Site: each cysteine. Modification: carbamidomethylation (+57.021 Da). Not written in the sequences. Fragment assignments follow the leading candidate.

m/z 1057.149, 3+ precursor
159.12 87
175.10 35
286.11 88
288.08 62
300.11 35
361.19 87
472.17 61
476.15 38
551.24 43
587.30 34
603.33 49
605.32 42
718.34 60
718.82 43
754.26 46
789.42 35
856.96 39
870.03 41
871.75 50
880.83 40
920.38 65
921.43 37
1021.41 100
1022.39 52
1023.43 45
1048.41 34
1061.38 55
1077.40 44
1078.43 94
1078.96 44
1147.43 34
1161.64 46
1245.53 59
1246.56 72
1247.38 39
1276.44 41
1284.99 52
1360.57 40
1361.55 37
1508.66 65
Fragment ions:
159.12	imm(W)
175.10	y1
286.11	b3-H2O
361.19	y3
472.17	b4-H2O
476.15	y4
603.33	b5
605.32	y5
718.34	y6
718.82	y19³⁺
754.26	y13²⁺
789.42	b6
880.83	y15²⁺
920.38	y8
921.43	y8 iso1
1021.41	y9
1022.39	y9 iso1
1077.40	y19²⁺
1245.53	y11
1360.57	y12
1361.55	y12 iso1
Ranked matches:
- TTTWIWNLHADAHDFDSHTSDLEDVSR (very high)
Elemental formula: C138H197N39O48
Calculated mass: 3168.4173 Da
Share of listed intensity explained: 55%
Bond coverage: 14 of 26
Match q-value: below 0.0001
Protein: Photosystem I P700 chlorophyll a apoprotein A1 (psaA, Q10VT7)
Taxon: Trichodesmium erythraeum
Precursor neutral mass: 3168.425 Da
Order not fixed by the main ion series: T1-I5, N7-L8, H9-A12, H13-D14, S17-H18, S20-D21, V25-S26

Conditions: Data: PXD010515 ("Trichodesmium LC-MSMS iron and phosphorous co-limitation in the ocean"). The biological source of the sample is Trichodesmium erythraeum IMS101. Experimental condition: strain: IMS101. Digested with trypsin. Mass spectrometer: Orbitrap Fusion. Expect fragment mass errors of up to 0.5 m/z.